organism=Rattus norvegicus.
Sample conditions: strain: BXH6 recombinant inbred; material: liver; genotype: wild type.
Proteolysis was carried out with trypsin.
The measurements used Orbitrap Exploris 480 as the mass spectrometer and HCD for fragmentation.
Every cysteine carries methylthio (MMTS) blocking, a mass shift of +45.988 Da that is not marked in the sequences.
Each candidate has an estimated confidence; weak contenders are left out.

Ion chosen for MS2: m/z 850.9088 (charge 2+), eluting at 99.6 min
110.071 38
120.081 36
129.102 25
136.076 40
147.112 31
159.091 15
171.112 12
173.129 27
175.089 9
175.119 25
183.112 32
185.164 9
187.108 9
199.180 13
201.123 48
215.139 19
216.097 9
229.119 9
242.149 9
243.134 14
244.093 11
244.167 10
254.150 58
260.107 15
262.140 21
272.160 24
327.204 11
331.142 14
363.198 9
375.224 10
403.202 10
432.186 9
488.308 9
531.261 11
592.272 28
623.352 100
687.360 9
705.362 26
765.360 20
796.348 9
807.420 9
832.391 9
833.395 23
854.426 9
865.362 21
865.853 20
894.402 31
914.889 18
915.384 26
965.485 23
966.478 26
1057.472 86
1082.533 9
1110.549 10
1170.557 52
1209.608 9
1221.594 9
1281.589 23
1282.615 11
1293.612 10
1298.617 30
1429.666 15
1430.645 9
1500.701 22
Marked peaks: 147.112 is y1 +K | 262.140 is y2 +D | 375.224 is y3 +I | 488.308 is y4 +L | 765.360 is y6 +CQ | 894.402 is y7 +E | 1057.472 is y8 +Y | 1170.557 is y9 +L | 1298.617 is y10 +Q | 1429.666 is y11 +M | 1500.701 is y12 +A | 201.123 is b2 +VT | 272.160 is b3 +A | 403.202 is b4 +M | 531.261 is b5 +Q | 807.420 is b7 +LY | 129.102 is y1-H2O | 1281.589 is y10-NH3 | 183.112 is b2-H2O | 254.150 is b3-H2O | 173.129 is a2 | 244.167 is a3 | 229.119 is int(ID) | 242.149 is int(QL) | 260.107 is int(MQ) | 331.142 is int(AMQ) | 136.076 is Y immonium
Candidates:
1. VTAMQLYECQLIDK - 99%
Modified residues: only the fixed ones; Calculated monoisotopic mass: 1699.7983 Da; Intensity explained: 51%; Bond coverage: 11 of 13; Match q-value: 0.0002; Protein match: Desmoplakin (Dsp, F1LMV6); Position in protein: 1982-1995; Measured neutral mass: 1699.803 Da; Order taken from the database: V1-T2, C9-Q10